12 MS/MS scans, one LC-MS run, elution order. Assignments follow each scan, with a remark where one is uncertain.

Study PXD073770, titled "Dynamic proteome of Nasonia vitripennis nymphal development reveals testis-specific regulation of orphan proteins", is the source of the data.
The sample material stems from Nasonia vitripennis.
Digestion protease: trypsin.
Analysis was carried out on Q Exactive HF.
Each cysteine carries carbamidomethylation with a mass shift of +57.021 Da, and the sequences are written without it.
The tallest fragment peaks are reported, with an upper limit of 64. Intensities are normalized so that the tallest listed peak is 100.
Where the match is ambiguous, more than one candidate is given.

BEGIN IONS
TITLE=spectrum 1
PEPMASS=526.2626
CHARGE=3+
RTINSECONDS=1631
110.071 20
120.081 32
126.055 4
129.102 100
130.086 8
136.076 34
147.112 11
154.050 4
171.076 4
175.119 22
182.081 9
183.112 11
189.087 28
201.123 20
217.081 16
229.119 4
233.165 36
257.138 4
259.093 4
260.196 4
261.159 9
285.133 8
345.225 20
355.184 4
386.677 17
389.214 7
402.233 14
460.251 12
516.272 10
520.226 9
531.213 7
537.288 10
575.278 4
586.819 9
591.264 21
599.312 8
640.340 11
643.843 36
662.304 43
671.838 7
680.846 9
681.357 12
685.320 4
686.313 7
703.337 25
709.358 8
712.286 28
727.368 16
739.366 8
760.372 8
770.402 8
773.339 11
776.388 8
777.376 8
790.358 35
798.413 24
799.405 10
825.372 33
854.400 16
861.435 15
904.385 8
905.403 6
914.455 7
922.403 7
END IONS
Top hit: SEEELKTEENQLK
Conf.: 0.90
Fragment annotation:
129.102,y1-H2O
130.086,y1-NH3
147.112,y1
189.087,a2
217.081,b2
260.196,y2
671.838,y11-H2O++
680.846,y11++
760.372,y6
861.435,y7
Likely interfering peptide: FLQAANACR/2 at m/z 525.76, with y1 175.119, b2 261.159, b3 389.214, b4 460.251, y4 520.226, y5 591.264, y6 662.304, y7 790.358

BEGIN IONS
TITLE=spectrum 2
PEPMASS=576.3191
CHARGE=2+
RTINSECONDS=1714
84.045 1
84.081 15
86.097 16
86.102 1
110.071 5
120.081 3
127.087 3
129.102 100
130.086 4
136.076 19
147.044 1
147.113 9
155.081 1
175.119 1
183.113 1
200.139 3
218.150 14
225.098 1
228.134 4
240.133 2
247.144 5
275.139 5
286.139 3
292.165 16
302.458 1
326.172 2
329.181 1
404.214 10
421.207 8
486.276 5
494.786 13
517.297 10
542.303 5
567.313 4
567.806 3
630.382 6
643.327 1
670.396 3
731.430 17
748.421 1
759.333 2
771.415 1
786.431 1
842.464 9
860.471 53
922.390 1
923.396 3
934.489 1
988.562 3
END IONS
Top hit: YKETLLGEAK
Conf.: 0.99
Fragment annotation:
84.045,imm(E-H2O)
84.081,imm(K-NH3)
86.097,imm(L/I)
129.102,y1-H2O
130.086,y1-NH3
136.076,imm(Y)
147.113,y1
200.139,y2-H2O
218.150,y2
275.139,b2-NH3
292.165,b2
329.181,y3-H2O
404.214,y4
421.207,b3
486.276,y9-NH3++
494.786,y9++
517.297,y5
567.313,precursor-H2O++
567.806,precursor-NH3++
630.382,y6
731.430,y7
748.421,b6
842.464,y8-H2O
860.471,y8
934.489,b8
988.562,y9

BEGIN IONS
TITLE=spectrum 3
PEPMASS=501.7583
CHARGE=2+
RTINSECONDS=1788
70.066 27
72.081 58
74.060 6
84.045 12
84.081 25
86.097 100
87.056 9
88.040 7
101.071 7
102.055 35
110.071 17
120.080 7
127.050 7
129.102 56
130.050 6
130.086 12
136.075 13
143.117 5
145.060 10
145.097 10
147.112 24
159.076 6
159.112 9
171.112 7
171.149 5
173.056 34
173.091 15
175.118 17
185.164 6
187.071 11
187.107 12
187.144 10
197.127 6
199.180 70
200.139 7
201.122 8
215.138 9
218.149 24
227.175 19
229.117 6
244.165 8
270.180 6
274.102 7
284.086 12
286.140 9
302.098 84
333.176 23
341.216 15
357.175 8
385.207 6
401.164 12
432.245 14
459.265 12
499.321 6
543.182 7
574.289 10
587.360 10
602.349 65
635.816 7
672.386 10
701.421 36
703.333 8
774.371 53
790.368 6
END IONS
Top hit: DGEVVAVDAK
Conf.: 0.99
Fragment annotation:
72.081,imm(V)
84.045,imm(E-H2O)
84.081,imm(K-NH3)
88.040,a1
102.055,imm(E)
129.102,y1-H2O
130.086,y1-NH3
145.060,a2
147.112,y1
173.056,b2
200.139,y2-H2O
201.122,y2-NH3
218.149,y2
270.180,int VVA
274.102,a3
284.086,b3-H2O
286.140,int GEV
302.098,b3
333.176,y3
357.175,int AVDA
385.207,int GEVV
401.164,b4
432.245,y4
602.349,y6
701.421,y7
Likely interfering peptide: LIAEDVQGR/2 at m/z 500.77, with y1 175.118, b2 227.175, y4 459.265, y5 574.289, y6 703.333, y7 774.371

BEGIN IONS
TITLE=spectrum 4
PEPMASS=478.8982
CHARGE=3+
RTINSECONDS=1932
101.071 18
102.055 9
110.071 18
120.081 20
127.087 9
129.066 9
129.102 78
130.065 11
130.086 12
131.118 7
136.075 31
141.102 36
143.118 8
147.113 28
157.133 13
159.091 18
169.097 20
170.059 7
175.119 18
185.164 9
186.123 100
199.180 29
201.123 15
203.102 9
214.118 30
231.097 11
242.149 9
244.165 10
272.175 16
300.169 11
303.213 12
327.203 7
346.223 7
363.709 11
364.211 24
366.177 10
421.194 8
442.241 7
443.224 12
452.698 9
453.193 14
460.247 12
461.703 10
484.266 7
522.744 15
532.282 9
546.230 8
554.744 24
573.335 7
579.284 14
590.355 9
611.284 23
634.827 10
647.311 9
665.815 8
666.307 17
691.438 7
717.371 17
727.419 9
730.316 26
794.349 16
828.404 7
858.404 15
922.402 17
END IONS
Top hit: NVLWQM(+15.99)DNDRK
Conf.: 0.99
Fragment annotation:
101.071,imm(Q)
129.102,y1-H2O
130.086,y1-NH3
147.113,y1
159.091,imm(W)
186.123,a2
214.118,b2
303.213,y2
327.203,b3
452.698,y7-H2O++
453.193,y7-NH3++
461.703,y7++
522.744,y8-CH4SO++
532.282,y4
546.230,y8-NH3++
554.744,y8++
579.284,y9-CH4SO++
611.284,y9++
647.311,y5
794.349,y6
858.404,y7-CH4SO
922.402,y7

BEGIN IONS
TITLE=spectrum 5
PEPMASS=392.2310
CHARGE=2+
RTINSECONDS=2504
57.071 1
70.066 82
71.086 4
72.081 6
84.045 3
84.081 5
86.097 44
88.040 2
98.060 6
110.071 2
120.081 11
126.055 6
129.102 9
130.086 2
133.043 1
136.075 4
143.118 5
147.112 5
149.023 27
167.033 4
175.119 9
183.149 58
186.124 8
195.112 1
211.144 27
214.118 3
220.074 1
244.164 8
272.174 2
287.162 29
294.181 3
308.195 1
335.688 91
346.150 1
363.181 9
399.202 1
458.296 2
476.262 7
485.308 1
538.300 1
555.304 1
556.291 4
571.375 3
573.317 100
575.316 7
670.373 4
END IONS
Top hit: LPPIGMR
Conf.: 0.99
Fragment annotation:
70.066,imm(P)
86.097,imm(L/I)
175.119,y1
183.149,a2
195.112,int PP
211.144,b2
287.162,y5++
308.195,b3
335.688,y6++
346.150,y3-NH3
363.181,y3
399.202,int PIGM
476.262,y4
556.291,y5-NH3
573.317,y5
670.373,y6

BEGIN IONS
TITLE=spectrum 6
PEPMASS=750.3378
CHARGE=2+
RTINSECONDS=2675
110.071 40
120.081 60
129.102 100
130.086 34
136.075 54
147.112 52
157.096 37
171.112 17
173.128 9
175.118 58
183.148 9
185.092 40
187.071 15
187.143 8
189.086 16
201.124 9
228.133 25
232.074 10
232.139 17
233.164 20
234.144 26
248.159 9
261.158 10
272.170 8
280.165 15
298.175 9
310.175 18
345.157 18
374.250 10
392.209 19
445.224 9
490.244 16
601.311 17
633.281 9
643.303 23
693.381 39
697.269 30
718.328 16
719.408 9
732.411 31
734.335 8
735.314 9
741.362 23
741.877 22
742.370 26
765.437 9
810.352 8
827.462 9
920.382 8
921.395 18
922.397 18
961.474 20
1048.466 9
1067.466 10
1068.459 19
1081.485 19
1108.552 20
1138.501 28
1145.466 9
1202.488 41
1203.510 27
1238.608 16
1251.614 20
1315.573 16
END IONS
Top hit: SPLGGDYISM(+15.99)QCR
Conf.: 0.99
Fragment annotation:
136.075,imm(Y)
157.096,a2
175.118,y1
185.092,b2
228.133,int LGG
280.165,b3-H2O
298.175,b3
697.269,y5
718.328,precursor-CH4SO++
810.352,y6
1145.466,y9
1202.488,y10
1315.573,y11

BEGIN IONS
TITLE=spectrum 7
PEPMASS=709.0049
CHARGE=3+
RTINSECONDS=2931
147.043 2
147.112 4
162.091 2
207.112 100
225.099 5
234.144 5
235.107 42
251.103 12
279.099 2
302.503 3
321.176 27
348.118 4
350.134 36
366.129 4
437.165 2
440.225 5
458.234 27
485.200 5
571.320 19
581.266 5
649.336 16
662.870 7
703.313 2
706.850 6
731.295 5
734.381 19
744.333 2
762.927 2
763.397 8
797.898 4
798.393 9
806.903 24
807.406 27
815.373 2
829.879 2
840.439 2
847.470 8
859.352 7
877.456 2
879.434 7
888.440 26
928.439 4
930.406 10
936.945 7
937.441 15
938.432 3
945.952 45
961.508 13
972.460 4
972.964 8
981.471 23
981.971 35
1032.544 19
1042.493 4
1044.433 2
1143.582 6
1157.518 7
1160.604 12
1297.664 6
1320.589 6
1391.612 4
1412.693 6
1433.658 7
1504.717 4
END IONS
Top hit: YADYSLDHQANLYLHSSK
Conf.: 0.99
Fragment annotation:
147.112,y1
207.112,a2
225.099,int HS
234.144,y2
235.107,b2
251.103,int YS
279.099,int DY
321.176,y3
348.118,int DYS-H2O
350.134,b3
366.129,int DYS
437.165,int ADYS
440.225,y4-H2O
458.234,y4
571.320,y5
649.336,y11++
706.850,y12++
734.381,y6
763.397,y13++
797.898,y14-H2O++
798.393,y14-NH3++
806.903,y14++
807.406,y14++ isotope
847.470,y7
879.434,y15-H2O++
888.440,y15++
936.945,y16-H2O++
937.441,y16-H2O++ isotope
945.952,y16++
961.508,y8
972.460,y17-H2O++
972.964,y17-NH3++
981.471,y17++
981.971,y17++ isotope
1032.544,y9
1143.582,y10-NH3
1160.604,y10
1297.664,y11
1391.612,b12
1412.693,y12

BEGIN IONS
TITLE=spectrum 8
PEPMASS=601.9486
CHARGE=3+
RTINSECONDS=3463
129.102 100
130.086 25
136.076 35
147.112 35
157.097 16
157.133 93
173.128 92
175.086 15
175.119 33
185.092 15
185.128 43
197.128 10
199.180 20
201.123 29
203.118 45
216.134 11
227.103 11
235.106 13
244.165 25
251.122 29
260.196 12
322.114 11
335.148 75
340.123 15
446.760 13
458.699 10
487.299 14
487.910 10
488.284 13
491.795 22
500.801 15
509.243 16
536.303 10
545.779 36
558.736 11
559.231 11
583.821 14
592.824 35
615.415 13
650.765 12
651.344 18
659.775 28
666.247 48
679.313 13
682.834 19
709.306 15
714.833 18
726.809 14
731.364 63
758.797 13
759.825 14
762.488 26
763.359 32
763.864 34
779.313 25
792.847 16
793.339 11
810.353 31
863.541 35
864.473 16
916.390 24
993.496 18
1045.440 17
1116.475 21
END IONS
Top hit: (+42.01)-MDAWIQEAEREDLR
Conf.: 0.50
Also possible: FMPAENRDNFFIM(+15.99)R (confidence 0.15)
More than one sequence is compatible with the scan.
Fragment annotation, taking the likeliest candidate:
175.119,y1
509.243,y8++
916.390,b7
1116.475,b9

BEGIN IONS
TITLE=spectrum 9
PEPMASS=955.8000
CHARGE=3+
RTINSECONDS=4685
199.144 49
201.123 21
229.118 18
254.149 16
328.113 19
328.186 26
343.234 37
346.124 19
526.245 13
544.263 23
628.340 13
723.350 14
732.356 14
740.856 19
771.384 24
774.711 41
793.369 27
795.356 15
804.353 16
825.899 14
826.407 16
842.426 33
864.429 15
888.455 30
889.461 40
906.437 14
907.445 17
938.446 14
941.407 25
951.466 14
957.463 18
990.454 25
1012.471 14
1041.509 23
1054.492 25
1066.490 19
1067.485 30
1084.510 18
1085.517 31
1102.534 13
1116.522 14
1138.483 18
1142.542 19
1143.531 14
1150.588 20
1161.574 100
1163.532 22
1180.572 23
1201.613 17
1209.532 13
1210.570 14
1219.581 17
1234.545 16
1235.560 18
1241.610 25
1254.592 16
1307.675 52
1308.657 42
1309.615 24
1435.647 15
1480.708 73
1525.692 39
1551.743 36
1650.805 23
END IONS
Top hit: VVETDPGPFCIVAPETVIHCEGDPVK
Conf.: 0.90
Fragment annotation:
199.144,b2
328.113,int ETD-H2O
328.186,b3
343.234,y3
346.124,int ETD
526.245,b5-H2O
544.263,b5
732.356,y13-NH3++
740.856,y13++
804.353,y7
825.899,y15++
826.407,y15++ isotope
941.407,y8
1054.492,y9
1084.510,y19++
1102.534,b20-H2O++
1161.574,y21++
1210.570,y22-NH3++
1254.592,y11
1480.708,y13
1551.743,y14
1650.805,y15

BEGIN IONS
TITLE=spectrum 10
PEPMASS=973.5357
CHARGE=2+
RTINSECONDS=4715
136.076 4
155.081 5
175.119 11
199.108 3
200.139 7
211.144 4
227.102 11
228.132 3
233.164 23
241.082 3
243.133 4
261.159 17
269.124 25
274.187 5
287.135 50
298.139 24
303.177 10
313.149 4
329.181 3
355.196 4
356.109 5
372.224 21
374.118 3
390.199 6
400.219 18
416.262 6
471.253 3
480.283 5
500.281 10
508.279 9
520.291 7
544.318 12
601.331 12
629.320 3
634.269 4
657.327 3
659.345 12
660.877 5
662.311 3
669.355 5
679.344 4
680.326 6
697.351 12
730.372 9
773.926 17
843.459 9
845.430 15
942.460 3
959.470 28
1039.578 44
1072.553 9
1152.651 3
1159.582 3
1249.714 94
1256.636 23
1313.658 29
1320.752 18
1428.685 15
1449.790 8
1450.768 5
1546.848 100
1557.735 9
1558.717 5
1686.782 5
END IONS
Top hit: ATNLPEAPLPVIETPEVR
Conf.: 0.99
Fragment annotation:
155.081,b2-H2O
175.119,y1
199.108,int TP
200.139,int NL-CO
211.144,int LP
227.102,int PE
228.132,int NL
243.133,int IE
269.124,b3-H2O
274.187,y2
287.135,b3
298.139,int PEA
329.181,int TNL
372.224,a4
400.219,b4
500.281,y4
508.279,int PEAPL
520.291,y9++
601.331,y5
660.877,y12++
669.355,a7
679.344,b7-H2O
680.326,b7-NH3
697.351,b7
730.372,y6
773.926,y14++
843.459,y7
1039.578,y9
1152.651,y10
1249.714,y11
1320.752,y12
1449.790,y13
1546.848,y14
Likely interfering peptide: FLEEDGPSLNWDQIQR/2 at m/z 973.97, with b2 261.159, y2 303.177, b3 390.199, y3 416.262, y4 544.318, b5 634.269, y5 659.345, y6 845.430, y7 959.470, y8 1072.553, y9 1159.582, y10 1256.636, y11 1313.658, y12 1428.685, y13 1557.735

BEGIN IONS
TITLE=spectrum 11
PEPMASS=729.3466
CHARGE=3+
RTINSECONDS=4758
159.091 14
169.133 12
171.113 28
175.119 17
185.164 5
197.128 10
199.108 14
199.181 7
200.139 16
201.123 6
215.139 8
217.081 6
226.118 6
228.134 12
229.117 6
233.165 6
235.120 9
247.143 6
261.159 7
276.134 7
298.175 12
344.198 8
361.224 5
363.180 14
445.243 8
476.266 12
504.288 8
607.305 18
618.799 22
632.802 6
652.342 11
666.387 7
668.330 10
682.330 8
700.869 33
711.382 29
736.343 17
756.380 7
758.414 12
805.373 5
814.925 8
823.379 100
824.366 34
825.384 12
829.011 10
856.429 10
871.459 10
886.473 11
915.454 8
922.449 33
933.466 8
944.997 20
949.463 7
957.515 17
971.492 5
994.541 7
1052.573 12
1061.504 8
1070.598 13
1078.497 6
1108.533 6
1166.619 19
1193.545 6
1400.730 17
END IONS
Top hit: GLEDKKYDEWVSEMIGMR
Conf.: 0.99
Fragment annotation:
159.091,imm(W)
171.113,b2
175.119,y1
363.180,y3
476.266,y4
607.305,y5
632.802,b10++
682.330,b11++
736.343,y6
805.373,y7-H2O
823.379,y7
922.449,y8
949.463,b8
1078.497,b9
1108.533,y9
Likely interfering peptide: TPVFIVEPHNEVLPYIYR/3 at m/z 729.39, with b2 199.108, b3 298.175, b4 445.243, y5 711.382, y8 1052.573, y9 1166.619, y11 1400.730

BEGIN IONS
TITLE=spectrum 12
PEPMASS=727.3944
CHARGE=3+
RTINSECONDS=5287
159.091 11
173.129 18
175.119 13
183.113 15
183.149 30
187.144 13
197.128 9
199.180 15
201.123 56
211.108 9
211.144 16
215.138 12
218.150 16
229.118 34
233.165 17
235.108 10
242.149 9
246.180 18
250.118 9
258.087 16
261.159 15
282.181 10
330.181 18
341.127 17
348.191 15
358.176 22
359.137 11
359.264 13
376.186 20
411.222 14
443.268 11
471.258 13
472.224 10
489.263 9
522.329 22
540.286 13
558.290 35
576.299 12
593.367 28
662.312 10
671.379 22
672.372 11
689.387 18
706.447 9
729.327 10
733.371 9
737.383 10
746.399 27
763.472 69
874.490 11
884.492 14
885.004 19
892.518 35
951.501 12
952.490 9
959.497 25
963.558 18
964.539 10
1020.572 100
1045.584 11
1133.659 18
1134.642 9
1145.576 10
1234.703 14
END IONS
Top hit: EVFLSLPCTLGAEGIAYIVK
Conf.: 0.99
Fragment annotation:
183.149,int LP-CO
187.144,int TL-CO
197.128,int TL-H2O
201.123,a2
211.108,b2-H2O
211.144,int LP
215.138,int TL
229.118,b2
233.165,int FL-CO
235.108,int AY
242.149,int LGA
246.180,y2
261.159,int FL
341.127,int PCT-H2O
348.191,a3
358.176,b3-H2O
359.137,int PCT
359.264,y3
376.186,b3
471.258,b4-H2O
472.224,int LPCT
489.263,b4
522.329,y4
558.290,b5-H2O
576.299,b5
593.367,y5
671.379,b6-H2O
689.387,b6
706.447,y6
737.383,y14-H2O++
746.399,y14++
763.472,y7
874.490,y8-H2O
892.518,y8
963.558,y9
1020.572,y10
1133.659,y11
1234.703,y12